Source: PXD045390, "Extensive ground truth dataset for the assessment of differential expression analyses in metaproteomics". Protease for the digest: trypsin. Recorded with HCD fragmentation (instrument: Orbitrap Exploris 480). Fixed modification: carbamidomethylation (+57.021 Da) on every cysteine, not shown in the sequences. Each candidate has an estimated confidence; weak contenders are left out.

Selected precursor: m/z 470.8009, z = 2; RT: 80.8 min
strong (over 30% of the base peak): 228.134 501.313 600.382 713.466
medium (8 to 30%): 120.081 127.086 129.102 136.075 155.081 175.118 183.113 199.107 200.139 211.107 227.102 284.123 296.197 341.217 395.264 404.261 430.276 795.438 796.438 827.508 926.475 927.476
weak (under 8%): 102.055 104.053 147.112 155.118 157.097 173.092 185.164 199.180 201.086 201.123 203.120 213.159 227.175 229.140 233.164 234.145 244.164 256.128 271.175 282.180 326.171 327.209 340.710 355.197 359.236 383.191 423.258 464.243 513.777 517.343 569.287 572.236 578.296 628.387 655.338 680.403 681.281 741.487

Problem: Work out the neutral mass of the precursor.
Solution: Result 939.587 Da; calc: (m/z − 1.00728) × 2.

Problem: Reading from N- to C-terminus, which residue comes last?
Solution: Arginine, written R.

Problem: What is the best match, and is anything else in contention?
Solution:
- LNLVAAAIR, very high, 99%

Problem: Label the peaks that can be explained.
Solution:
y1 175.118
y3 359.236
y4 430.276
y5 501.313
y6 600.382
y7 713.466
y8 827.508
b2 228.134
b3 341.217
y2-NH3 271.175
b2-NH3 211.107
b4-NH3 423.258
a2 200.139
internal LV-CO 185.164
internal LV 213.159
Probable second peptide in the scan: VGPEVMDYLTKR (3+, m/z 469.91): b2 157.097, b4 383.191, y3 404.261, y4 517.343, y5 680.403, y6 795.438, y7 926.475